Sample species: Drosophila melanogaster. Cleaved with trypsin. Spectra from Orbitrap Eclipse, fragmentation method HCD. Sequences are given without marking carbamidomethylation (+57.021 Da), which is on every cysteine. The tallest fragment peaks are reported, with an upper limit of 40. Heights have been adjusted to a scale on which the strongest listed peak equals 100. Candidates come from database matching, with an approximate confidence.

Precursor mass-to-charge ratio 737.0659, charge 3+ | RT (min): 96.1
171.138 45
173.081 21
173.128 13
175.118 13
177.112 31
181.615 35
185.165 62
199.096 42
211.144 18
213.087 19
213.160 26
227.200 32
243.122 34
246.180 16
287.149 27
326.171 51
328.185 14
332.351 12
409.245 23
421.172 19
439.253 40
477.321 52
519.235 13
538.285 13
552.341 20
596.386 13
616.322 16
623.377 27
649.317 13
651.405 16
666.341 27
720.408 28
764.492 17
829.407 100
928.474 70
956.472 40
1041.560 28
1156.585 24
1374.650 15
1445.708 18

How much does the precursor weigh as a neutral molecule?
With 1.00728 as the proton mass, (m/z − 1.00728) × 3 = 2208.176 Da.

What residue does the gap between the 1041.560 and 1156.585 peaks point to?
Subtraction gives 115.025, which matches the residue mass of aspartate (D) (115.027).

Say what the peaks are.
mz,ion
246.180,y2 +VK
409.245,y3 +Y
538.285,y4 +E
666.341,y5 +Q
829.407,y6 +Y
928.474,y7 +V
1041.560,y8 +I
1156.585,y9 +D
1374.650,y11 +SM
1445.708,y12 +A
213.160,b2 +VL
651.405,b6
764.492,b7 +L
649.317,y5-NH3
185.165,a2
211.144,internal-LP
213.087,internal-PD
326.171,internal-LPD
328.185,internal-DIV
421.172,internal-YQE
439.253,internal-LPDI
552.341,internal-PDILL
623.377,internal-PDILLA

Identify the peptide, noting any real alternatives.
VLPDILLASMDIVYQEYVK (confident)

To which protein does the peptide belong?
Nuclear pore complex protein Nup93-1 (Nup93-1, Q9XZ06), residues 744 to 762.

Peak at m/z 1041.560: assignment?
m/z 1041.560 is due to y8, that is, the last 8 residues (IVYQEYVK), charge 1+.